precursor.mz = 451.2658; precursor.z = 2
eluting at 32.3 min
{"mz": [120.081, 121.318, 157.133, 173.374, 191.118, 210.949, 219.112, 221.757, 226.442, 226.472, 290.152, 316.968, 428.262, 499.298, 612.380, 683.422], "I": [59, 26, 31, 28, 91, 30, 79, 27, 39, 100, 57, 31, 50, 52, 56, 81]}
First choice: AFALAPVGR
Probability correct: 99%
Modifications: none
Chemical formula: C42H68N12O10
Theoretical neutral mass: 900.5181 Da
Error: -1.2 ppm
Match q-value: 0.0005
Neutral mass: 900.517 Da
Stretches of unproven order: A1-F2, P6-R9
Peaks accounted for: 120.081 imm F | 191.118 a2+ | 219.112 b2+ | 290.152 b3+ | 428.262 y4+ | 499.298 y5+ | 612.380 y6+ | 683.422 y7+

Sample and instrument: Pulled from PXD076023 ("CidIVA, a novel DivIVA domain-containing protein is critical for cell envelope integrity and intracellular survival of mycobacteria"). Conditions of this sample: organism: Mycobacterium smegmatis; material: cell lysate immunoprecipitate; treatment: anti-FLAG pull-down; time: 12 h growth. Protein cleavage by trypsin. For these measurements the instrument was orbitrap and fragmentation was done by HCD.